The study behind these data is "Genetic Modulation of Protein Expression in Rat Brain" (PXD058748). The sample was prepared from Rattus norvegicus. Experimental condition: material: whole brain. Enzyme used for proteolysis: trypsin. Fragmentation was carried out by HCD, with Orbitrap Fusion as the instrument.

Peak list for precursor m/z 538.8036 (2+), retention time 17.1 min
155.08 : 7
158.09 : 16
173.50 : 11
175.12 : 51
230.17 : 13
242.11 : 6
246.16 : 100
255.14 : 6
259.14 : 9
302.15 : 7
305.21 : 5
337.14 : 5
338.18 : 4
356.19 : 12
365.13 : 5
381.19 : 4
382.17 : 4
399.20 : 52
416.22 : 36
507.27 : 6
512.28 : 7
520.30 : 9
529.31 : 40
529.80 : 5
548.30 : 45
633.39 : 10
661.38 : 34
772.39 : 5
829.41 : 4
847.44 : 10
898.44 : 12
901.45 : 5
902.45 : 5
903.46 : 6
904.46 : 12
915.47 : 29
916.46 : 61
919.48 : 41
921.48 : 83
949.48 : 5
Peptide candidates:
- (+304.21)-GGELPGSR, 90%
Mods: a TMTpro tag on the N-terminus; Chemical formula: C39[13C]7H78N12[15N]2O15; Calculated monoisotopic mass: 1075.5947 Da; Precursor mass error: -1.9 ppm; Cleavages seen: 3 of 7; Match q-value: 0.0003; Observed mass: 1075.593 Da; Order not shown by the fragments: G1-E3, P5-S7
Peak identities:
155.08 : 7 ?
158.09 : 16 y1-NH3
173.50 : 11 ?
175.12 : 51 y1
230.17 : 13 ?
242.11 : 6 int(PGS)
246.16 : 100 ?
255.14 : 6 ?
259.14 : 9 ?
302.15 : 7 y3-NH3
305.21 : 5 tag ion
337.14 : 5 ?
338.18 : 4 ?
356.19 : 12 ?
365.13 : 5 ?
381.19 : 4 ?
382.17 : 4 ?
399.20 : 52 y4-NH3
416.22 : 36 y4
507.27 : 6 ?
512.28 : 7 y5-NH3
520.30 : 9 a3
529.31 : 40 y5
529.80 : 5 parent-H2O 2+
548.30 : 45 b3
633.39 : 10 a4
661.38 : 34 b4
772.39 : 5 ?
829.41 : 4 ?
847.44 : 10 ?
898.44 : 12 ?
901.45 : 5 ?
902.45 : 5 ?
903.46 : 6 ?
904.46 : 12 ?
915.47 : 29 ?
916.46 : 61 ?
919.48 : 41 ?
921.48 : 83 ?
949.48 : 5 ?